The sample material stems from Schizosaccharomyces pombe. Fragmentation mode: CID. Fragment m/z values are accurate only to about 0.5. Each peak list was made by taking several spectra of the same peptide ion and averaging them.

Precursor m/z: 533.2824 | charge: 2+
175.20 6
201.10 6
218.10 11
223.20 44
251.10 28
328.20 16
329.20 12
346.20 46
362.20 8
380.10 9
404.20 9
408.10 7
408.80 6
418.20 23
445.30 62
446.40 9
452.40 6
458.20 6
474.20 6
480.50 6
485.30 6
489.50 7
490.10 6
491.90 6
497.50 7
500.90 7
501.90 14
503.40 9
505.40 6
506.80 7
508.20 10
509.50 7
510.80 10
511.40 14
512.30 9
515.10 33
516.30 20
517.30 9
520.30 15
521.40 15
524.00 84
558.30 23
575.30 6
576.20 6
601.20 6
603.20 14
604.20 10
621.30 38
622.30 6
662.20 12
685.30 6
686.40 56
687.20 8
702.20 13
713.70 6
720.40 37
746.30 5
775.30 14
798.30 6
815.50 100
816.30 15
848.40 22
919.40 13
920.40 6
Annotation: 218.10 is y2 +AK, 346.20 is y3 +Q, 445.30 is y4 +V, 558.30 is y5 +L, 686.40 is y6 +Q, 815.50 is y7 +E, 251.10 is b2 +SY, 380.10 is b3 +E, 508.20 is b4 +Q, 621.30 is b5 +L, 720.40 is b6 +V, 848.40 is b7 +Q, 919.40 is b8 +A, 201.10 is y2-NH3, 328.20 is y3-H2O, 362.20 is b3-H2O, 603.20 is b5-H2O, 223.20 is a2 or y4^2, 524.00 is prec-H2O^2, 446.40 is y4 isotope, 622.30 is b5 isotope, 920.40 is b8 isotope
Interpretation: SYEQLVQAK - 99%
Monoisotopic mass: 1064.5502 Da
Matched intensity: 61%
Bond coverage: 7 of 8
Source protein: THO complex subunit tho5 (tho5, Q9USR5)
Position in protein: 59-67
Organism: Schizosaccharomyces pombe
Order taken from the database: S1-Y2